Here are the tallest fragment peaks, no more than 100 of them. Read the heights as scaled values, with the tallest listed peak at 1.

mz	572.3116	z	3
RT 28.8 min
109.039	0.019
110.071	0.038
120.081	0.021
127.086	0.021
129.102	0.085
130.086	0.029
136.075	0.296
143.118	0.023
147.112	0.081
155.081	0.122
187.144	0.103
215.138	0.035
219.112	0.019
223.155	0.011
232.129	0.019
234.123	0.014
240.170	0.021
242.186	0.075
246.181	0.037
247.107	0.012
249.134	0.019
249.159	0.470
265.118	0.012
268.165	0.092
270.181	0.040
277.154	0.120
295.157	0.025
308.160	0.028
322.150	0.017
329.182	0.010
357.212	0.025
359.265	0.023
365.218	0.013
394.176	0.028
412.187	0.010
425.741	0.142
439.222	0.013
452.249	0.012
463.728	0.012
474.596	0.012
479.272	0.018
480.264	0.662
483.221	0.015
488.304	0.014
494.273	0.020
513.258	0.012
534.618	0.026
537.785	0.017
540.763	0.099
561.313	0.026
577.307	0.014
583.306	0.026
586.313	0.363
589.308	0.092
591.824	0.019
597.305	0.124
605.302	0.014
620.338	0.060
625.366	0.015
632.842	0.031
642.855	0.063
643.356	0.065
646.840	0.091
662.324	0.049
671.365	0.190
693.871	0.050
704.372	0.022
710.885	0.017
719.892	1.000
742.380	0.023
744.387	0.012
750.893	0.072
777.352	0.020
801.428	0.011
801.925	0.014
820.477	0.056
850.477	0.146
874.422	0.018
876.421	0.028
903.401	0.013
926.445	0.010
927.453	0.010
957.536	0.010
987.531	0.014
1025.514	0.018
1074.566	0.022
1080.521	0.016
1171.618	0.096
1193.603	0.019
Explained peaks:
ion	m/z
y1 +K	147.112
y2 +V	246.181
y3 +L	359.265
y4 +E	488.304
y5 +H	625.366
y7 +PQ	850.477
y7^2	425.741
y8 +H	987.531
y8^2	494.273
y9 +S	1074.566
y9^2	537.785
y10 +P	1171.618
y10^2	586.313
y11^2 +L	642.855
y12^2 +G	671.365
y13^2 +P	719.892
y13^3	480.264
y14^2 +Y	801.428
y14^3	534.618
b2 +IY	277.154
y1-H2O	129.102
y1-NH3	130.086
y10-H2O^2	577.307
y13-H2O^2	710.885
a2	249.159
PG-CO internal	127.086
PG internal	155.081
PGL internal	268.165
PSH internal	322.150
PGLP internal	365.218
PGLPS internal	452.249
PGLPSH internal	589.308
PQHEL internal	605.302
PQHELV internal	704.372
immonium H	110.071
immonium Y	136.075
y11^2 isotope	643.356
y14^2 isotope	801.925
Call: IYPGLPSHPQHELVK
How sure: 0.99
Molecular formula: C80H123N21O21
Share of listed intensity explained: 74%
Bonds covered: 13 of 14
Protein match: Cystathionine gamma-lyase (CTH, P32929)
Observed mass: 1713.913 Da
Order not shown by the fragments: P9-Q10

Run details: This sample is of Homo sapiens origin. Conditions of this sample: clinical group: histologically normal; time: adult; material: liver; extract: basic reversed-phase peptide fractionation; method: basic reversed-phase fractionation, LTQ Orbitrap Velos; fraction: 18. Which fragmentation method? HCD.